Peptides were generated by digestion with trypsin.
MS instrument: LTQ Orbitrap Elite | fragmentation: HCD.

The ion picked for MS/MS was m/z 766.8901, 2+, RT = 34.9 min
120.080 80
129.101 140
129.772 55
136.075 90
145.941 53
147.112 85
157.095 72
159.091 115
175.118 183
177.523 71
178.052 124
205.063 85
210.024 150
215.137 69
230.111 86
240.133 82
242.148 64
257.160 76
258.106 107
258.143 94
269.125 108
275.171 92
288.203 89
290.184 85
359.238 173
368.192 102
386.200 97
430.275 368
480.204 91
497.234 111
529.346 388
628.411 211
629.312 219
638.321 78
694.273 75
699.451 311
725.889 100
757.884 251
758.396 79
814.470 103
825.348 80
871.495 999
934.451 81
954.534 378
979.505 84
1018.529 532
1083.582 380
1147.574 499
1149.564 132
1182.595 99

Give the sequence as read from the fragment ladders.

The precursor ion (m/z 766.8901, charge 2+) has a neutral mass of 1531.766 Da.

Series: y; read from: C-terminus; start: water plus a proton (19.018):
y1 175.118: +156.100 = R
y2 288.203: +113.085 = L/I
y3 359.238: +71.035 = A
y4 430.275: +71.037 = A
y5 529.346: +99.071 = V
y6 628.411: +99.065 = V
y7 699.451: +71.040 = A
y8 814.470: +115.019 = D
y9 871.495: +57.025 = G
y10 1018.529: +147.034 = M(+15.99)
y11 1147.574: +129.045 = E
From the final y ion to the full peptide (MH+): 385.20 = a gap of unknown composition

Stepping through the b ions from the N-terminus, beginning from a proton (1.007):
b(n) 157.095: +156.088 = a mass that would fit R, or G + V
b(n) 258.143: +101.048 = T
b(n) 386.200: +128.057 = Q

From these steps alone: <gap 156.088>TQEM[Oxidation]GDAVVAALR. Read L as L or I.

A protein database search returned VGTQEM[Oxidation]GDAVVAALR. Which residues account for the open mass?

- VG: calculated 156.090, observed 156.088
Peptide mass: 1531.766 Da (calculated).

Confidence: 0.99
Fragment ions: 129.101 (a2); 157.095 (b2); 175.118 (y1); 205.063 (M[Oxidation]G internal); 230.111 (TQ internal); 240.133 (b3-H2O); 242.148 (VAA internal); 258.106 (QE internal); 258.143 (b3); 288.203 (y2); 359.238 (y3); 368.192 (b4-H2O); 386.200 (b4); 430.275 (y4); 497.234 (b5-H2O); 529.346 (y5); 628.411 (y6); 629.312 (y12-H2O^2+); 638.321 (y12^2+); 699.451 (y7); 757.884 (parent-H2O^2+); 814.470 (y8); 871.495 (y9); 954.534 (y10-CH4SO); 1018.529 (y10); 1147.574 (y11)